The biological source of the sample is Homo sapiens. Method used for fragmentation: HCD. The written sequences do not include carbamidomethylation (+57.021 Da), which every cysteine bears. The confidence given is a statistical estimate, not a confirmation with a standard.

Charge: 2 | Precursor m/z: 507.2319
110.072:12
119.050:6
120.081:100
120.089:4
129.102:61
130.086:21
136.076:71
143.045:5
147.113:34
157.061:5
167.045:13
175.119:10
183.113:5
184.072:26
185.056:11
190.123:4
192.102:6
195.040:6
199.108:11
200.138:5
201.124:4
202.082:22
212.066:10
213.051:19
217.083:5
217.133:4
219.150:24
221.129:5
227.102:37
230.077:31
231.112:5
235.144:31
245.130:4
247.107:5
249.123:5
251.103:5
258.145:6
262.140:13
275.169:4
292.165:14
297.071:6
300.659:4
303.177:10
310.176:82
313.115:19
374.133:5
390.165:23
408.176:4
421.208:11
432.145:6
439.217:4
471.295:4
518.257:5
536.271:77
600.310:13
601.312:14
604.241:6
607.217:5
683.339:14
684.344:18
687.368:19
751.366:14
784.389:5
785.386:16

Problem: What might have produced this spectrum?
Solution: NDTFPEYK (firm)

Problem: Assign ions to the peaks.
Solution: 147.113 y1, 310.176 y2, 439.217 y3, 536.271 y4, 683.339 y5, 784.389 y6, 230.077 b2, 129.102 y1-H2O, 130.086 y1-NH3, 292.165 y2-H2O, 421.208 y3-H2O, 518.257 y4-H2O, 212.066 b2-H2O, 213.051 b2-NH3, 313.115 b3-H2O, 202.082 a2, 199.108 PE-CO internal, 217.083 DT internal, 217.133 FP-CO internal, 221.129 TF-CO internal, 227.102 PE internal, 231.112 TF-H2O internal, 245.130 FP internal, 249.123 TF internal, 390.165 PEY internal, 120.081 immonium F, 136.076 immonium Y

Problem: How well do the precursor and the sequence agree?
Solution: The calculated value is m/z 507.2324, and the resulting error is -0.9 ppm.

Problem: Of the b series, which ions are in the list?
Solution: b2.